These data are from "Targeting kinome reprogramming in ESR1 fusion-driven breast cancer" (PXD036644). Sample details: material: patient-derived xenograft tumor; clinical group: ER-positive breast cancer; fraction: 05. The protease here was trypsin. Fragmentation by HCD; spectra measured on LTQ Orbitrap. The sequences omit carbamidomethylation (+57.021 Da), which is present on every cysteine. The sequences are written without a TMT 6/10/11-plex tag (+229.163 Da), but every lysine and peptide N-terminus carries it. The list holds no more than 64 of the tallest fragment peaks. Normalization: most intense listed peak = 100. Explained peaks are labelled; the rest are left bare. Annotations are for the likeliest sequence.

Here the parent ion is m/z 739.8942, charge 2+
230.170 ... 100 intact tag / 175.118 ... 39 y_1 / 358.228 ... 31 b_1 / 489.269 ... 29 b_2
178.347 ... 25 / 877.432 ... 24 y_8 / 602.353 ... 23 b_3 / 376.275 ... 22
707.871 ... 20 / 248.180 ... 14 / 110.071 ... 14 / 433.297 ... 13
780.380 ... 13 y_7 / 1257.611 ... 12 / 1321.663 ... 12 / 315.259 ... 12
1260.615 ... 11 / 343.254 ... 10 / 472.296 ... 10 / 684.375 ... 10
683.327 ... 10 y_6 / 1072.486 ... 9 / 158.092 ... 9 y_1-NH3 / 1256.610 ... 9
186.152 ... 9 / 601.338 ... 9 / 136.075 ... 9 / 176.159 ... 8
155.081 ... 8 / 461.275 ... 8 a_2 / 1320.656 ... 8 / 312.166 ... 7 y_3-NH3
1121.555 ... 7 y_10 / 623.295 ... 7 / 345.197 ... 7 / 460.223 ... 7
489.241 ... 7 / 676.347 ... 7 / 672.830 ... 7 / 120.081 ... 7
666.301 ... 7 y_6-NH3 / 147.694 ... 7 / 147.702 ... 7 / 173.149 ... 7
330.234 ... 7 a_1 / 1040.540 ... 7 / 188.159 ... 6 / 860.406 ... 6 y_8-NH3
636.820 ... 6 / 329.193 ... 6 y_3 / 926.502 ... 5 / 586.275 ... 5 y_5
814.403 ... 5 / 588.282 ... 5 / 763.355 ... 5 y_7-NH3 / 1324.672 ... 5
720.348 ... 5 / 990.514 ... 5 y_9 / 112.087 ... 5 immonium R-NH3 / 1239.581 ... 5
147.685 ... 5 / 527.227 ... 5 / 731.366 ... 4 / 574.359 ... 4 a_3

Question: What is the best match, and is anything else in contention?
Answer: QMLPPPPCPGR
Posterior probability: 0.99

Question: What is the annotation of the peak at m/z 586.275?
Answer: m/z 586.275 is assigned as y_5, that is, the last 5 residues (PCPGR), charge 1+.

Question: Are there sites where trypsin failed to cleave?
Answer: No.

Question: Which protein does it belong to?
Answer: SHC-transforming protein 1 (Shc1, P98083, Mus musculus), residues 405 to 415.